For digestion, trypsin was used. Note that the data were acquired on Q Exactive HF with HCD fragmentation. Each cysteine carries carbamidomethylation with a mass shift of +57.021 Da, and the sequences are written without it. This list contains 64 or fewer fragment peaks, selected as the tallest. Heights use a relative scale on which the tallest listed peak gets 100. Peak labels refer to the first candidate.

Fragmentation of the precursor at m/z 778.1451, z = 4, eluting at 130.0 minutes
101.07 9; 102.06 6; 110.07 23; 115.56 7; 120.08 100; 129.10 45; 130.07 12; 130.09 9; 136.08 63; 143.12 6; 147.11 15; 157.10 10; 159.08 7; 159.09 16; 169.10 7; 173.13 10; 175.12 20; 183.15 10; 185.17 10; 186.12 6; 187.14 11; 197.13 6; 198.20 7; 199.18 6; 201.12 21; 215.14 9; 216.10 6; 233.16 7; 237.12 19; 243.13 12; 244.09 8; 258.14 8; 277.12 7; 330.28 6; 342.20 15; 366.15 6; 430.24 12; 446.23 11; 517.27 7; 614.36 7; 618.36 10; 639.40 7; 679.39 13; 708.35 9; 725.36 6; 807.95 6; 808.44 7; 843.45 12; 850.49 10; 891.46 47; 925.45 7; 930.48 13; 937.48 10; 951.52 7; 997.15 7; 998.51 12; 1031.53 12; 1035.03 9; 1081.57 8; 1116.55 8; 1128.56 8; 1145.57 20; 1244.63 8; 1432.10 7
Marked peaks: 175.12 -> y1, 639.40 -> y5, 843.45 -> y7, 930.48 -> y8, 1031.53 -> y9, 1145.57 -> y10, 1244.63 -> y11, 1116.55 -> y19^2+, 157.10 -> b2, 258.14 -> b3, 1081.57 -> y10-64, 1128.56 -> y10-17, 129.10 -> a2, 159.08 -> internal-GT, 173.13 -> internal-SL-28, 187.14 -> internal-TL-28, 197.13 -> internal-TL-18, 201.12 -> internal-SL, 215.14 -> internal-TL, 216.10 -> internal-QS, 342.20 -> internal-LVE, 101.07 -> imm. Q, 102.06 -> imm. E, 110.07 -> imm. H, 120.08 -> imm. F, 136.08 -> imm. Y
Likeliest peptide: VGTYDTQLVEHFFQSLVNTSGM[Oxidation]TLHIR (confidence 90%)
PTMs: oxidation on M22
Calculated monoisotopic mass: 3108.5339 Da
Intensity explained: 55%
Bond coverage: 10 of 26
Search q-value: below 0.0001
Precursor neutral mass: 3108.551 Da
Residues whose order the peaks leave open: V1-G2, Y4-L8, V9-L16, G21-M22, T23-I26